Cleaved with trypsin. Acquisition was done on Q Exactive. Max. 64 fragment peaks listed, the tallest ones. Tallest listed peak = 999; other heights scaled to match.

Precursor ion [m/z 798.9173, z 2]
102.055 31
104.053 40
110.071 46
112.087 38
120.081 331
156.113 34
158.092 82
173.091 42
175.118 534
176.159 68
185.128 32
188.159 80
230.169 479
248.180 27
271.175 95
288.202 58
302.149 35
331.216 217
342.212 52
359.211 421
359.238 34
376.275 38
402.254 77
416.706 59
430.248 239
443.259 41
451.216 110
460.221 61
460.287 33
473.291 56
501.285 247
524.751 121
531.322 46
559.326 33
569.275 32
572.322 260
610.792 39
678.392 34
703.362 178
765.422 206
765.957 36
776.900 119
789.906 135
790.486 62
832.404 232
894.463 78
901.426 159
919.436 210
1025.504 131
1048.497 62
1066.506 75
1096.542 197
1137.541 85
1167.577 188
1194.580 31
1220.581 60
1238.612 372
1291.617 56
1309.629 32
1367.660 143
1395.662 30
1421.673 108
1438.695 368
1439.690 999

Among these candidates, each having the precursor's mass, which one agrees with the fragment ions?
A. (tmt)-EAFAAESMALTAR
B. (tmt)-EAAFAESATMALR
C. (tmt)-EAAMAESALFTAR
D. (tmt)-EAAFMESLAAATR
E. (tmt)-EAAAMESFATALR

E, (tmt)-EAAAMESFATALR.

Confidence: very high, 99%
Ion assignments: {"y1 +R": 175.118, "y2 +L": 288.202, "y3 +A": 359.238, "y4 +T": 460.287, "y5 +A": 531.322, "y6 +F": 678.392, "y7 +S": 765.422, "y8 +E": 894.463, "y9 +M": 1025.504, "y10 +A": 1096.542, "y11 +A": 1167.577, "b1 +(tmt)-E": 359.211, "b2 +A": 430.248, "b3 +A": 501.285, "b4 +A": 572.322, "b5 +M": 703.362, "b6 +E": 832.404, "b7 +S": 919.436, "b8 +F": 1066.506, "b9 +A": 1137.541, "b11 +TA": 1309.629, "y1-NH3": 158.092, "y2-NH3": 271.175, "y3-NH3": 342.212, "y4-NH3": 443.259, "b7-H2O": 901.426, "b8-H2O": 1048.497, "b10-H2O": 1220.581, "b11-H2O": 1291.617, "a1": 331.216, "a2": 402.254, "a3": 473.291, "precursor-H2O^2": 789.906, "int AT": 173.091, "int AL": 185.128, "imm. E": 102.055, "imm. M": 104.053, "imm. R-NH3": 112.087, "imm. F": 120.081, "intact tag": 230.169}